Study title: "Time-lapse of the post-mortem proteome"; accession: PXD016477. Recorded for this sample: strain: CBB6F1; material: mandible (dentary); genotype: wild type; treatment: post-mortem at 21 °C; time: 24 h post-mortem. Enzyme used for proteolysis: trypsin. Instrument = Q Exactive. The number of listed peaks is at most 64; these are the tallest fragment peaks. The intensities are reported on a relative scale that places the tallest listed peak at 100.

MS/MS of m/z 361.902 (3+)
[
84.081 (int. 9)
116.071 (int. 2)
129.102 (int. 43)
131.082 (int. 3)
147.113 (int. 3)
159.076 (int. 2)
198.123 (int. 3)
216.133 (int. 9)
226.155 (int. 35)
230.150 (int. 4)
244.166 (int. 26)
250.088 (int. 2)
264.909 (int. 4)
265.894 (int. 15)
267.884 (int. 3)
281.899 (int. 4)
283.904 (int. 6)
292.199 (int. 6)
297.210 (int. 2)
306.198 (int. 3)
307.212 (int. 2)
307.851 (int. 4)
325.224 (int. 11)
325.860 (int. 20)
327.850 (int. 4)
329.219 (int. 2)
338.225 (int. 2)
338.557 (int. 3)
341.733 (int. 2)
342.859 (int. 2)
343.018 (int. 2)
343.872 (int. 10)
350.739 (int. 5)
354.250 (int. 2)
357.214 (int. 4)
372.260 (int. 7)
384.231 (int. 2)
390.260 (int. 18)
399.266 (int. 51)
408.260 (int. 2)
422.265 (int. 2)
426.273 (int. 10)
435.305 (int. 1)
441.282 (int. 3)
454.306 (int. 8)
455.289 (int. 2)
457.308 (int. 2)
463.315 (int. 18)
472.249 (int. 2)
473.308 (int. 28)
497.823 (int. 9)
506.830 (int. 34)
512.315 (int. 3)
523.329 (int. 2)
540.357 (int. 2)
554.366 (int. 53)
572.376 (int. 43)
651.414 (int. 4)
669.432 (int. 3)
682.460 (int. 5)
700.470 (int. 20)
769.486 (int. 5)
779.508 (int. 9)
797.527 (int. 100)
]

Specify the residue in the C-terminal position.
It is lysine (K).

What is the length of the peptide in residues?
The peptide is 10 residues long.

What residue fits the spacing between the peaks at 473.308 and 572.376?
Measured gap 99.068 versus residue mass 99.068: a match to valine (V).

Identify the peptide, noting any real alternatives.
1) ASKPKVTKPK	99%

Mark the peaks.
84.08 Imm-K-NH3 | 129.10 y1-H2O | 131.08 a2 | 147.11 y1 | 159.08 b2 | 198.12 internal SK-H2O | 216.13 internal SK | 226.16 y2-H2O | 230.15 internal TK | 244.17 y2 | 306.20 b6^2+ | 325.22 internal PKV | 329.22 internal KVT | 341.73 y6-H2O^2+ | 350.74 y6^2+ | 354.25 y3-H2O | 372.26 y3 | 390.26 y7-H2O^2+ | 399.27 y7^2+ | 426.27 internal PKVT | 441.28 internal SKPK | 454.31 y8-H2O^2+ | 463.32 y8^2+ | 473.31 y4 | 497.82 y9-H2O^2+ | 506.83 y9^2+ | 512.32 b5 | 554.37 y5-H2O | 572.38 y5 | 651.41 internal PKVTKP | 682.46 y6-H2O | 700.47 y6 | 779.51 y7-H2O | 797.53 y7

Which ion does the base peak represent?
Assignment for m/z 797.527: y7, i.e. the last 7 residues (PKVTKPK), charge 1+.

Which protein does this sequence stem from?
Histone H1.5 (H1-5, P43276), residues 197 to 206; the same sequence is also encoded elsewhere (other genes: 1).